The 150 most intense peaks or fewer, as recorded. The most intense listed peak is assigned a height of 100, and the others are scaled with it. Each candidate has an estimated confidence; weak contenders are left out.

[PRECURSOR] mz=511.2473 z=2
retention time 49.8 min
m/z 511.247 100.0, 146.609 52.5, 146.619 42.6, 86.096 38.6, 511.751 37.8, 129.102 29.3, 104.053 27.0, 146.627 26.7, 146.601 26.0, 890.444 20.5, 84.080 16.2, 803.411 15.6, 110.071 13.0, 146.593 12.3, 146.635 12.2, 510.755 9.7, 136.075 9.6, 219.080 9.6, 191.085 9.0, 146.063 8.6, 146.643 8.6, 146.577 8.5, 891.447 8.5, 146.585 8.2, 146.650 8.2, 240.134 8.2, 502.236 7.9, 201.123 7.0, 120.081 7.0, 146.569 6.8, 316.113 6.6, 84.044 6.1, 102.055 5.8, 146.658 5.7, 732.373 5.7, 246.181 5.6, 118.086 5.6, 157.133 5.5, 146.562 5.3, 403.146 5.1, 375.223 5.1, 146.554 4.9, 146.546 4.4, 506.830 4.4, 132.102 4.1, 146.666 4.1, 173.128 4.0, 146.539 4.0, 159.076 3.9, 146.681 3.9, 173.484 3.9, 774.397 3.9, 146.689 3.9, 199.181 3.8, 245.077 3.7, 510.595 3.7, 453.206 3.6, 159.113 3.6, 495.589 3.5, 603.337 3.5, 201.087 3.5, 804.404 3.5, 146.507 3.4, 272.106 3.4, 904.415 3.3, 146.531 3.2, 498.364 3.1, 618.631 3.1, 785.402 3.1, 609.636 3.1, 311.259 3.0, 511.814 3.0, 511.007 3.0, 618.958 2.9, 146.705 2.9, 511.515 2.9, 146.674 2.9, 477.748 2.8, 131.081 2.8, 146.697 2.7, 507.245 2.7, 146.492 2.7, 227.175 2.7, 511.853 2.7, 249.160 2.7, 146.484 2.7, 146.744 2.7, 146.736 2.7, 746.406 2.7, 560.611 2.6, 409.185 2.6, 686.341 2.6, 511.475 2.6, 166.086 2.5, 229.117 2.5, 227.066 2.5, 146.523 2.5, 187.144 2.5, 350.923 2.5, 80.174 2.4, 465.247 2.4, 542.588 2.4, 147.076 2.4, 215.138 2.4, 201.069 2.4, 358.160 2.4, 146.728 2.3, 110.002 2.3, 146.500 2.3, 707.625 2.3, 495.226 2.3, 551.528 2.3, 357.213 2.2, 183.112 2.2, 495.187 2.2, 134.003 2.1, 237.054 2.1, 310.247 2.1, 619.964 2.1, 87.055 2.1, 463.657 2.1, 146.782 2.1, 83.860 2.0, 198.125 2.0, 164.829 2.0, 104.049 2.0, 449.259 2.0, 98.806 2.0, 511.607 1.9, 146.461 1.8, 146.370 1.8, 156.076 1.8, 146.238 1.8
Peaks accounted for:
118.086: y1
246.181: y2
375.223: y3
603.337: y5
732.373: y6
803.411: y7
890.444: y8
219.080: b2
904.415: b8
357.213: y3-H2O
785.402: y7-H2O
201.069: b2-H2O
272.106: b3-H2O
191.085: a2
502.236: p-H2O++
511.247: p++
316.113: int(AED)
358.160: int(EDI)
403.146: int(SAED)
84.044: imm. E-H2O
84.080: imm. K-NH3
86.096: imm. L/I
102.055: imm. E
104.053: imm. M
891.447: y8 M+1
Top candidate: MSAEDIEKV
Confidence: 99%
Elemental formula: C42H72N10O17S
Cleavages seen: 7 of 8
Neutral mass: 1020.480 Da
Stretches of unproven order: D5-I6

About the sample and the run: The sample originates from Homo sapiens. HLA-I complexes from SK-N-MC/HLA-A*02:01 cells were immunoprecipitated (bb7.2 then w6/32) and acid-eluted. Peptides were fractionated on monolithic C18 RP-HPLC into pools, then analysed label-free on an Orbitrap Fusion. Undigested sample; no protease applied. These are HCD spectra acquired on Orbitrap Fusion.